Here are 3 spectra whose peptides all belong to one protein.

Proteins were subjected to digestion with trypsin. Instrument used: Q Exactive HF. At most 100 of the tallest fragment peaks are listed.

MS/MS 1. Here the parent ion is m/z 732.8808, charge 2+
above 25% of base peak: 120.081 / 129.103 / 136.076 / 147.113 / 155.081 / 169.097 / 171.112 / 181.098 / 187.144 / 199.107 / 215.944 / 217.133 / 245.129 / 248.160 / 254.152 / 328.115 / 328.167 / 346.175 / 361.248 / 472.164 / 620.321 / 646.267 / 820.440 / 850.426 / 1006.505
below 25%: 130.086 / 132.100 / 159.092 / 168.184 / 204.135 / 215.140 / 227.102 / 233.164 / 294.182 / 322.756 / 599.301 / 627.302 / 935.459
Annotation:
147.113  y1 +K
248.160  y2 +T
361.248  y3 +I
620.321  y6 +SGD
820.440  y8 +SI
935.459  y9 +D
1006.505  y10 +A
245.129  b2 +FP
346.175  b3 +T
129.103  y1-H2O
130.086  y1-NH3
328.167  b3-H2O
217.133  a2
171.112  internal PT-CO
181.098  internal PT-H2O
187.144  internal TI-CO
199.107  internal PT
215.140  internal TI
120.081  immonium F
Possible sequences:
1. FPTIADSISGDITK [near certain, 99%]

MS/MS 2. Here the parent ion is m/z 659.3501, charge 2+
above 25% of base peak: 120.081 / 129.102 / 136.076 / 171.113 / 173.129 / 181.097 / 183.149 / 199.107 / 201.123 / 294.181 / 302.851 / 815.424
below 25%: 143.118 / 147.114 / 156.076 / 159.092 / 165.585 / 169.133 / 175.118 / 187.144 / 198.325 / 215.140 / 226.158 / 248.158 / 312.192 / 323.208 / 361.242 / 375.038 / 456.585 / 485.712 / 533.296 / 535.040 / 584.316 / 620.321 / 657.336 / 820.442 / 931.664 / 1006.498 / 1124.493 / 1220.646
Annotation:
147.114  y1 +K
248.158  y2 +T
361.242  y3 +I
533.296  y5 +GD
620.321  y6 +S
820.442  y8 +SI
1006.498  y10 +AD
1220.646  y12 +TI
199.107  b2 +PT
312.192  b3 +I
129.102  y1-H2O
181.097  b2-H2O
294.181  b3-H2O
171.113  a2
Possible sequences:
1. PTIADSISGDITK [near certain, 99%]

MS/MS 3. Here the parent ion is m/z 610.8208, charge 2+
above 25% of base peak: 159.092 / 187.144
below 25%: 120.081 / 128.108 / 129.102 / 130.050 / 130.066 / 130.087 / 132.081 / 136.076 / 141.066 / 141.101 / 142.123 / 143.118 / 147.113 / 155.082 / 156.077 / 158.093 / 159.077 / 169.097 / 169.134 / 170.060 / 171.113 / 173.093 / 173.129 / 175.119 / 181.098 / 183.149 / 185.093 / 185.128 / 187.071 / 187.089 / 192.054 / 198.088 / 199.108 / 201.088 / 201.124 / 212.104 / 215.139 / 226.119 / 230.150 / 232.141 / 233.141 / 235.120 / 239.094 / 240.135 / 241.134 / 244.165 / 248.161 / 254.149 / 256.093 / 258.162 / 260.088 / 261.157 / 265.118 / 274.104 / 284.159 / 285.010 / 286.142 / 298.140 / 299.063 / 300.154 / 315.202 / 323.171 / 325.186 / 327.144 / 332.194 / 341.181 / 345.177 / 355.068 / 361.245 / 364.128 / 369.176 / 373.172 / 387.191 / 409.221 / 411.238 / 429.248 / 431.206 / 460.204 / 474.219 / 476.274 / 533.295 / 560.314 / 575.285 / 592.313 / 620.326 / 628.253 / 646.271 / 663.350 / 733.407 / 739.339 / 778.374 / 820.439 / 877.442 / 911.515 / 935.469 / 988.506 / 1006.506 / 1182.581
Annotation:
147.113  y1 +K
248.161  y2 +T
361.245  y3 +I
476.274  y4 +D
533.295  y5 +G
620.326  y6 +S
733.407  y7 +I
820.439  y8 +S
935.469  y9 +D
1006.506  y10 +A
215.139  b2 +TI
129.102  y1-H2O
130.087  y1-NH3
230.150  y2-H2O
187.144  a2
256.093  internal ADS-H2O
260.088  internal SGD
274.104  internal ADS
286.142  internal GDI
300.154  internal IAD
345.177  internal SISG
373.172  internal ISGD
387.191  internal IADS
Possible sequences:
1. TIADSISGDITK [near certain, 99%]

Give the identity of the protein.
Uncharacterized protein (IFM60648_03869, A0ABQ1A479, Aspergillus lentulus).

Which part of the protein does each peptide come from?
FPTIADSISGDITK (86-99), PTIADSISGDITK (87-99), TIADSISGDITK (88-99).

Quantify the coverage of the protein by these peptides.
Coverage 8% (14/183 residues).